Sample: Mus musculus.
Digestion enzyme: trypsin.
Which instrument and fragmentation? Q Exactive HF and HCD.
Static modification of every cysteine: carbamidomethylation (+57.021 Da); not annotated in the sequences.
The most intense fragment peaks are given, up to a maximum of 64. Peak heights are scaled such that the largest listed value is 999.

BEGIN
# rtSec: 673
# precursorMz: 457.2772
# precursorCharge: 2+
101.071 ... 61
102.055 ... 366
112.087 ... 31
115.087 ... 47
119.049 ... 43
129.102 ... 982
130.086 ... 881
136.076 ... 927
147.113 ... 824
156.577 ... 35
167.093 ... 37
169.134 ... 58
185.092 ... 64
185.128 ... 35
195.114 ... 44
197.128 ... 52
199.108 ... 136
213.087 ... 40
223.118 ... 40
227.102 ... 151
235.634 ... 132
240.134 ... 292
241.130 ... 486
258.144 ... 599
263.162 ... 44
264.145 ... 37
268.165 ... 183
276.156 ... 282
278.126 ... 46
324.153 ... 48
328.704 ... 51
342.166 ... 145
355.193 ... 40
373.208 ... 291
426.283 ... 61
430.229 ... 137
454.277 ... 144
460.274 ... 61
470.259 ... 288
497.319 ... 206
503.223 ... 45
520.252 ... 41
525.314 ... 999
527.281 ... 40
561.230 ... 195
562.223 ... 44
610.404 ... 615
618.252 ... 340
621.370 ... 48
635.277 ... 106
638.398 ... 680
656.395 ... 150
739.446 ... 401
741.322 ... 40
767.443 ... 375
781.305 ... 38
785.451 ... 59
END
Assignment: TRPVALEK 0.98
Theoretical neutral mass: 912.5393 Da
Backbone bonds with an ion: 5 of 7
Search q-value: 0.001
Protein match: NACHT, LRR and PYD domains-containing protein 3 (Nlrp3, Q8R4B8)
Location: 346-353
Organism: Mus musculus
Precursor neutral mass: 912.540 Da
Ion assignments: immonium E 102.055 | immonium R-NH3 112.087 | y1-H2O 129.102 | y1-NH3 130.086 | y1 147.113 | PV-CO internal 169.134 | AL internal 185.128 | PV internal 197.128 | b2-NH3 241.130 | y2-H2O 258.144 | b5++ 263.162 | PVA internal 268.165 | y2 276.156 | y6++ 328.704 | a4 426.283 | b4 454.277 | y4 460.274 | a5 497.319 | b5 525.314 | a6 610.404 | b6-NH3 621.370 | b6 638.398 | y6 656.395 | a7 739.446 | b7 767.443